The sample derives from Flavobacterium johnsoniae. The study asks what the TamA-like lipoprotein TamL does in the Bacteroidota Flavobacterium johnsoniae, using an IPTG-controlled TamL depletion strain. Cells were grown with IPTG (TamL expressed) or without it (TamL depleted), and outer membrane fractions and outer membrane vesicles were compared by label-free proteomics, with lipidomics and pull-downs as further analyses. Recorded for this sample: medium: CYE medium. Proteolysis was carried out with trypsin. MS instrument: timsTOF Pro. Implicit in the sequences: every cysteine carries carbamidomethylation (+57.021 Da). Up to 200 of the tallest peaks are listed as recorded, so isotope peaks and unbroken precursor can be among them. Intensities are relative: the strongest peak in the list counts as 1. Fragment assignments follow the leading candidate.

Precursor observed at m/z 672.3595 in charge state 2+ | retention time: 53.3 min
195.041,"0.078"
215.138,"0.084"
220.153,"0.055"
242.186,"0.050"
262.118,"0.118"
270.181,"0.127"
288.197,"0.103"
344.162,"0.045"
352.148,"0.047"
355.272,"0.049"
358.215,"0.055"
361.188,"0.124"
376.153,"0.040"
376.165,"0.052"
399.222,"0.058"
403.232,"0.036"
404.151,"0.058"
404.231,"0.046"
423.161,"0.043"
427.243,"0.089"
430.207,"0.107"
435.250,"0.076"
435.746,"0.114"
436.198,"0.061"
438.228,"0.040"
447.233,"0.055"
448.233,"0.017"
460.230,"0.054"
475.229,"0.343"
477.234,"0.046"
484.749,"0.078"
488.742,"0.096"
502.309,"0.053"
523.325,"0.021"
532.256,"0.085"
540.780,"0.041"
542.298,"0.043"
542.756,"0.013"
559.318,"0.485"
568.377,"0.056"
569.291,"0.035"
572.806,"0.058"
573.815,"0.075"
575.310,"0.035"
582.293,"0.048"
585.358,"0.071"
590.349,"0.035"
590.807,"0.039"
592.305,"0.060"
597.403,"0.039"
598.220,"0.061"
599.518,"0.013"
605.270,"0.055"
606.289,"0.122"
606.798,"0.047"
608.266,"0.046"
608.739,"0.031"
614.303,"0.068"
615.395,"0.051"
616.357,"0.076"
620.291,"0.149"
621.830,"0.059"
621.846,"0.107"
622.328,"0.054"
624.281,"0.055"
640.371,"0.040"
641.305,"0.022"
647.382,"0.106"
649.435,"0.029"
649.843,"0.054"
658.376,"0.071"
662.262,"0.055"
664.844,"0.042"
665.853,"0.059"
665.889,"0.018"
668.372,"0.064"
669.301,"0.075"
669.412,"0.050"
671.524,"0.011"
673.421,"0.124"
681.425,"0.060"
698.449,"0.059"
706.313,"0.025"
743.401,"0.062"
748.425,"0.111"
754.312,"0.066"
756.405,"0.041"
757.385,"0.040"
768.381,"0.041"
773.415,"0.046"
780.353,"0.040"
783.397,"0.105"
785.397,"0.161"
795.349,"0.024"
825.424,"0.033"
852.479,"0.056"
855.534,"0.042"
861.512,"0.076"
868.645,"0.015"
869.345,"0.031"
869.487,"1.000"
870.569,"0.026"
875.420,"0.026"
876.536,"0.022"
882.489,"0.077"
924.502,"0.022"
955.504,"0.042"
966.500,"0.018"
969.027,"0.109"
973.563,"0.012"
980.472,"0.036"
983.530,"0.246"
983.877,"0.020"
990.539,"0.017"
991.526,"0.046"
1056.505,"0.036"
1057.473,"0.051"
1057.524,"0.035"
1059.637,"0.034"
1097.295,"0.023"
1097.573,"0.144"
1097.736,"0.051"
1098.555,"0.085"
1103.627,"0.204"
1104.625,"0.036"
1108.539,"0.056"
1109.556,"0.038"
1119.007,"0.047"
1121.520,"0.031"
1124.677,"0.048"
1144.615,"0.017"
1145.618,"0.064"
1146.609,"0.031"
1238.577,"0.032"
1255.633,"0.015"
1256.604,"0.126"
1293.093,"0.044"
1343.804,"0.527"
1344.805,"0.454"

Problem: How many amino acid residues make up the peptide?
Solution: Length: 12 residues.

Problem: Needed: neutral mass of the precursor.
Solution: 1342.704 Da, which is the difference m/z − 1.00728 multiplied by 2.

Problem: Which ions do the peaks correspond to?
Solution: y3 +DLR at 403.232; y5 +GV at 559.318; y8 +PNV at 869.487; y8^2 at 435.250; y9 +N at 983.530; y10 +N at 1097.573; b3 +VFN at 361.188; b4 +N at 475.229; b7 +PNV at 785.397; b10 +GVD at 1056.505; y5-NH3 at 542.298; y9-NH3 at 966.500; y10-NH3^2 at 540.780; b3-NH3 at 344.162; b6-NH3 at 669.301; internal-FNN at 376.165; internal-PNVGVD at 582.293

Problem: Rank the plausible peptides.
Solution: VFNNPNVGVDLR
Confidence: 0.99
Likely interfering peptide: IKIEITGVSTVGK/2 at m/z 672.91, with b2 at 242.186; b3 at 355.272; y6 at 590.349; b5 at 597.403; b6 at 698.449; y8 at 748.425; y9 at 861.512; y11 at 1103.627